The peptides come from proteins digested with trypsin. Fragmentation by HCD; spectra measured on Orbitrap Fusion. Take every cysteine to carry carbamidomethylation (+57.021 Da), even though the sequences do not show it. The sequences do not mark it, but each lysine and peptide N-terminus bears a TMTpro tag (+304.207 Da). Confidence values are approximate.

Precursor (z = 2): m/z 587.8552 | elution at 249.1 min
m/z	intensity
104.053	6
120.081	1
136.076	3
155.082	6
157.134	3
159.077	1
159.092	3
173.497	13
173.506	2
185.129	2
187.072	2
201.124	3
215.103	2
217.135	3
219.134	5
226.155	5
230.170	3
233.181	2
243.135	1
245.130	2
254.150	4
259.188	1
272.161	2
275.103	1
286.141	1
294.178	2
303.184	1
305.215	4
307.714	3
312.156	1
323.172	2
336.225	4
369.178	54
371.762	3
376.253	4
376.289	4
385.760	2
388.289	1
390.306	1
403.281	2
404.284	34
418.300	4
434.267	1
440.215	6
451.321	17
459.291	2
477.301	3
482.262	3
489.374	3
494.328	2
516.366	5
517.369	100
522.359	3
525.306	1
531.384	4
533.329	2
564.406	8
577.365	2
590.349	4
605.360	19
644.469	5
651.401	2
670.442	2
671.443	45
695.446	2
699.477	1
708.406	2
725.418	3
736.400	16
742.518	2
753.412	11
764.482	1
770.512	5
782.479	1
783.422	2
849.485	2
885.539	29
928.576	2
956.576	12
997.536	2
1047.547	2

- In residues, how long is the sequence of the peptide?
  9 amino acid residues.

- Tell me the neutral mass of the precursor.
  1173.696 Da, found by subtracting 1.00728 from the m/z and multiplying the difference by 2.

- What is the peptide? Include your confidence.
  VLPGVDALS
Probability: 0.99

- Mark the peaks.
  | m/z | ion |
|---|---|
| 155.082 | int(PG) |
| 157.134 | int(AL-CO) |
| 159.077 | int(DA-CO) |
| 185.129 | int(AL) |
| 187.072 | int(DA) |
| 201.124 | y2-H2O |
| 215.103 | int(VD) |
| 219.134 | y2 |
| 254.150 | int(PGV) |
| 272.161 | y3-H2O |
| 286.141 | int(VDA) |
| 305.215 | intact tag |
| 369.178 | int(PGVD) |
| 376.289 | a1 |
| 404.284 | b1 |
| 440.215 | int(PGVDA) |
| 489.374 | a2 |
| 517.369 | b2 |
| 671.443 | b4 |
| 742.518 | a5 |
| 753.412 | y8-H2O |
| 770.512 | b5 |
| 885.539 | b6 |
| 928.576 | a7 |
| 956.576 | b7 |

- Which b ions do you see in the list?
  b1, b2, b4, b5, b6 and b7.